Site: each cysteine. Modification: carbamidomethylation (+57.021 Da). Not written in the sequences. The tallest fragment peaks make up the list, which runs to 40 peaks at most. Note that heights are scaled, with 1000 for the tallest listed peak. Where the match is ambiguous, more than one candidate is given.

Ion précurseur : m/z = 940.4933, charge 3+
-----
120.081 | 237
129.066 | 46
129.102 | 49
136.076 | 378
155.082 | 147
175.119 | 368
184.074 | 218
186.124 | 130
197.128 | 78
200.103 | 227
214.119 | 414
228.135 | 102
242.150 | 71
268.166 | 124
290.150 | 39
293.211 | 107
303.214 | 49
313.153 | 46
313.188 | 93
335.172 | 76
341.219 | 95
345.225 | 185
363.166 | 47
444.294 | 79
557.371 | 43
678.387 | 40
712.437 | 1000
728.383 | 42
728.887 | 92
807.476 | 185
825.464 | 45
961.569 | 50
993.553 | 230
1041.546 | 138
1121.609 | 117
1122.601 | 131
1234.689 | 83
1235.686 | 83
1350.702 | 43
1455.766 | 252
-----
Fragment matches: F immonium = 120.081, b2 = 129.066, Y immonium = 136.076, y1 = 175.119, b3 = 200.103, internal LGG = 228.135, internal FAA = 290.150, y2 = 303.214, internal SAPG = 313.153, a4 = 335.172, internal LGGL = 341.219, b4 = 363.166, y5 = 678.387, y12^2+ = 728.383, y6 = 825.464, y8 = 1041.546, y12 = 1455.766
First choice: GAAYLGGLIFAATSAPGFISEFFVEKR (very likely)
Elemental formula: C134H199N31O36; Calculated monoisotopic mass: 2818.4694 Da; Error: -4.0 ppm; Matched intensity: 37%; From protein: DUF1761-domain-containing protein (NCU08949, V5IPL7); Taxon: Neurospora crassa; Residues the ladder does not order: G1-A2, L5-A15, P16-I19, S20-E21, F23-E25

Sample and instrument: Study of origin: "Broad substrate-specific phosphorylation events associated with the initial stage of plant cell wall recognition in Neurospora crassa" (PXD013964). Sample source (organism): Neurospora crassa. Sample conditions: strain: FGSC 2489; genotype: wild type; medium: Vogel's salts, pre-grown on 2% sucrose; treatment: cellobiose; dose: 0.5%; time: 2 minute. Enzyme used for proteolysis: trypsin. The data come from Q Exactive.